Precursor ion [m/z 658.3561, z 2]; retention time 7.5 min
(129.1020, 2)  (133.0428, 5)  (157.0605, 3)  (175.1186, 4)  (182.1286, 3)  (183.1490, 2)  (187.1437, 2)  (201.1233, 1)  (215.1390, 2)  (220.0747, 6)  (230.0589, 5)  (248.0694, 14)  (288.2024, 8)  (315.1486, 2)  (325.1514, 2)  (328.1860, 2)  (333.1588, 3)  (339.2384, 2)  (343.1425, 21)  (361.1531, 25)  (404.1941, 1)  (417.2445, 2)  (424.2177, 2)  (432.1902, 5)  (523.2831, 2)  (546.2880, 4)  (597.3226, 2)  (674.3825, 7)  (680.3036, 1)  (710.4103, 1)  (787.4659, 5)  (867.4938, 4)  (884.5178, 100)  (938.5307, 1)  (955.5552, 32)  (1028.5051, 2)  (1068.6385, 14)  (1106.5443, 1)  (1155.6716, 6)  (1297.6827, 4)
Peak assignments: 133.04 a1, 175.12 y1, 201.12 internal SL, 220.07 a2, 230.06 b2-H2O, 248.07 b2, 288.20 y2, 333.16 a3, 339.24 internal PLK, 343.14 b3-H2O, 361.15 b3, 404.19 a4, 417.24 y3, 432.19 b4, 546.29 y4, 597.32 internal PLKEE, 674.38 y5, 710.41 internal PLKEEL, 787.47 y6, 867.49 y7-NH3, 884.52 y7, 938.53 y8-NH3, 955.56 y8, 1028.51 b9, 1068.64 y9, 1155.67 y10
Sequence: C[+57.0215]SLAPLKEELR, 99%
Chemical formula: C56H98N16O18S | Calculated mass: 1314.6966 Da | Mass error: +0.8 ppm | Share of listed intensity explained: 90% | Order taken from the database: none

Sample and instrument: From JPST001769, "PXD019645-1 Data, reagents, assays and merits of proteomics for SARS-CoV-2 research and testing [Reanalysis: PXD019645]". For digestion, trypsin was used. Instrument of acquisition: Orbitrap Fusion Lumos.